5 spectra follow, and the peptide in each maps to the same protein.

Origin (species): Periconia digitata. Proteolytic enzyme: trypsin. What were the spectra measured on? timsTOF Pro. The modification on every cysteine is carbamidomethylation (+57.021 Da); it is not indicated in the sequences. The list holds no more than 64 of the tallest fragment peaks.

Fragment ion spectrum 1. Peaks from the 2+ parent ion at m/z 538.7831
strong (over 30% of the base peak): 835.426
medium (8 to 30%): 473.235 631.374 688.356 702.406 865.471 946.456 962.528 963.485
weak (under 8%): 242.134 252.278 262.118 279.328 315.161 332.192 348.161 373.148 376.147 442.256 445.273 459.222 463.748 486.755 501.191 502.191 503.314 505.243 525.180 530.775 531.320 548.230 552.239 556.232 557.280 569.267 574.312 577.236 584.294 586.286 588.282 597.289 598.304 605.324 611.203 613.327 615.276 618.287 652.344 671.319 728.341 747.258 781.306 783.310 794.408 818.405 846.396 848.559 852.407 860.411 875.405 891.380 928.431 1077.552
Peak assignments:
332.192  y3 +NAK
445.273  y4 +I
574.312  y5 +E
688.356  y6 +N
835.426  y7 +F
963.485  y8 +Q
315.161  y3-NH3
557.280  y5-NH3
818.405  y7-NH3
946.456  y8-NH3
473.235  y8-H2O 2+
615.276  b5-NH3
262.118  int(FN)
Rank 1: LQFNEINAK, 99%

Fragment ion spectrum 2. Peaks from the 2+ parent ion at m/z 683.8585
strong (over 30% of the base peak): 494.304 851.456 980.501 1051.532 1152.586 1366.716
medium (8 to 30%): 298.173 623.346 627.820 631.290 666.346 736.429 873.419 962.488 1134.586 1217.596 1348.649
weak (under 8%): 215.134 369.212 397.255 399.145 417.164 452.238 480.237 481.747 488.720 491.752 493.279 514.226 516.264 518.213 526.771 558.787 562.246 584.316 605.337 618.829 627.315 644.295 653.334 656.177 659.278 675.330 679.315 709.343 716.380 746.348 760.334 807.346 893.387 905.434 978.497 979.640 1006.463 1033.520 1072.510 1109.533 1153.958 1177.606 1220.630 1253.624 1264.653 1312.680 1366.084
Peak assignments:
397.255  y3 +HLK
494.304  y4 +P
623.346  y5 +E
736.429  y6 +I
851.456  y7 +D
980.501  y8 +E
1051.532  y9 +A
1152.586  y10 +T
1253.624  y11 +T
627.315  y11 2+
215.134  b2 +LT
516.264  b5 +TAE
631.290  b6 +D
873.419  b8 +IE
1220.630  b11 +PHL
605.337  y5-H2O
962.488  y8-H2O
481.747  y8-H2O 2+
1033.520  y9-H2O
1134.586  y10-H2O
298.173  b3-H2O
369.212  b4-H2O
1366.716  precursor
Rank 1: LTTAEDIEPHLK, 99%

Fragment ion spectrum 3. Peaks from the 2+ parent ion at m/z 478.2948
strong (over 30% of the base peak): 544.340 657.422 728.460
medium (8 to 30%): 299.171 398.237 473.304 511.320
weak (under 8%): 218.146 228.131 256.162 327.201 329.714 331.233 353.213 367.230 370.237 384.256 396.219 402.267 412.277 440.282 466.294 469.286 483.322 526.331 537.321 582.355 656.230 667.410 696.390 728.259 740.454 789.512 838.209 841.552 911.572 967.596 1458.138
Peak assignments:
218.146  y2 +AK
331.233  y3 +L
402.267  y4 +A
473.304  y5 +A
544.340  y6 +A
657.422  y7 +L
728.460  y8 +A
841.552  y9 +I
228.131  b3 +GGI
299.171  b4 +A
384.256  y4-H2O
469.286  precursor-H2O 2+
256.162  int(ALA)
327.201  int(ALAA)
Rank 1: GGIALAAALAK, 99%

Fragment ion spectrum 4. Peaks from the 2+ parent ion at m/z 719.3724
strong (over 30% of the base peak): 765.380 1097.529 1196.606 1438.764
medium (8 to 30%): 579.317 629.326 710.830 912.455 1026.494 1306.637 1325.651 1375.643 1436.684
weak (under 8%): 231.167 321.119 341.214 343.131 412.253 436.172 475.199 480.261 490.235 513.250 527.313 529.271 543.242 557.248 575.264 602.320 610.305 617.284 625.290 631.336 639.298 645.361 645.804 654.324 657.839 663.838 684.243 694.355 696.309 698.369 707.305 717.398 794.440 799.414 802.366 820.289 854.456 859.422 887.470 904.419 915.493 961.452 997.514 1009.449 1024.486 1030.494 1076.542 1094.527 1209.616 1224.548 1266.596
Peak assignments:
480.261  y4
579.317  y5 +V
694.355  y6 +D
765.380  y7 +A
912.455  y8 +F
1026.494  y9 +N
1097.529  y10 +A
1196.606  y11 +V
341.214  b3 +LQV
412.253  b4 +A
859.422  b8
1009.449  y9-NH3
1306.637  y12-H2O
654.324  y12-NH3 2+
Rank 1: LQVANFADVFTGR, 99%

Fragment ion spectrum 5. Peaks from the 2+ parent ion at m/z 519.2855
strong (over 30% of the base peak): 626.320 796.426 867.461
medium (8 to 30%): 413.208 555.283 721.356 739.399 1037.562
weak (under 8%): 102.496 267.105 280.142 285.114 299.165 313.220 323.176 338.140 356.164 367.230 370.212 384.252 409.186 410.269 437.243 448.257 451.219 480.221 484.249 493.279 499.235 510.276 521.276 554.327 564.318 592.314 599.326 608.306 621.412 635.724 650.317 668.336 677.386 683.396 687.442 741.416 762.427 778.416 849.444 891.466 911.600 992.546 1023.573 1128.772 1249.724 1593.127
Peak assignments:
413.208  y3 +HEK
484.249  y4 +A
555.283  y5 +A
626.320  y6 +A
739.399  y7 +L
370.212  y7 2+
796.426  y8 +G
867.461  y9 +A
299.165  b4
554.327  b7 +LAA
762.427  b9 +AH
891.466  b10 +E
608.306  y6-H2O
778.416  y8-H2O
849.444  y9-H2O
510.276  precursor-H2O 2+
1037.562  precursor
267.105  int(HE)
Rank 1: GIAGLAAAHEK, 99%

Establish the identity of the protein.
Ran GTPase activating protein 1 (PDIGIT_LOCUS4587, A0A9W4UC40).

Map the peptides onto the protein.
LTTAEDIEPHLK (16-27), LQVANFADVFTGR (63-75), GGIALAAALAK (266-276), LQFNEINAK (287-295), GIAGLAAAHEK (296-306).

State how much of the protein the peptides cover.
Covered residues: 56/428 (13%).